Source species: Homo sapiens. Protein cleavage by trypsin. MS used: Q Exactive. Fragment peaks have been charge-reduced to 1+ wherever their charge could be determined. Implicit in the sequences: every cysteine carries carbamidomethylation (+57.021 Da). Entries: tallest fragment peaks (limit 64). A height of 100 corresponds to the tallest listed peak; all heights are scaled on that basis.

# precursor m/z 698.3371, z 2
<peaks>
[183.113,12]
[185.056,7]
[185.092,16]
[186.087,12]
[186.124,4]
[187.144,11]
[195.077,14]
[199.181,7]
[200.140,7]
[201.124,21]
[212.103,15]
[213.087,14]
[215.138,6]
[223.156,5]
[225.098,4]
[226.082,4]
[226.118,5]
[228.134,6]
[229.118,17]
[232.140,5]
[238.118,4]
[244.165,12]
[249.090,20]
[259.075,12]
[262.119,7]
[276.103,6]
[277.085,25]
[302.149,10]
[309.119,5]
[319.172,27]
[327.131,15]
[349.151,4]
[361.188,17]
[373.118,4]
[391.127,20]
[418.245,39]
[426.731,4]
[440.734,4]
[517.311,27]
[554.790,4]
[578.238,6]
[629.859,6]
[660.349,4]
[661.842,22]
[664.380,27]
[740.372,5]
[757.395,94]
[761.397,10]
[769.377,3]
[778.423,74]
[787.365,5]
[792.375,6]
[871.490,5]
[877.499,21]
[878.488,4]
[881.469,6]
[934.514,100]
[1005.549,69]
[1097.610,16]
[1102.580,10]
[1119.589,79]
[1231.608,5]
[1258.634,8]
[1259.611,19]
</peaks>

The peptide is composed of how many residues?
Its length is 13 residues.

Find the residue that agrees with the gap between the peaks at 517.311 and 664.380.
That is a gap of 147.069, so it matches phenylalanine (F) (residue mass 147.068).

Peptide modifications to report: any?
Yes, oxidation on M1.

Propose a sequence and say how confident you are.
{"M(ox)ENAGVNFVVSGR": 0.99}

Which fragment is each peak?
internal NA 186.087
b(2)-CH4SO 213.087
internal AGV 228.134
y(2) 232.140
a(2) 249.090
b(2)-H2O 259.075
internal NF 262.119
b(2) 277.085
y(3)-NH3 302.149
y(3) 319.172
b(3)-CH4SO 327.131
internal VNF 361.188
b(3)-H2O 373.118
b(3) 391.127
y(4) 418.245
y(5) 517.311
y(6) 664.380
y(7)-NH3 761.397
y(7) 778.423
y(8) 877.499
y(9) 934.514
y(10) 1005.549
y(11)-NH3 1102.580
y(11) 1119.589
y(12)-NH3 1231.608

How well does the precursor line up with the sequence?
Referenced to the computed m/z of 698.3379, the error is -1.1 ppm.

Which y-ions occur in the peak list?
y2, y3, y4, y5, y6, y7, y8, y9, y10 and y11.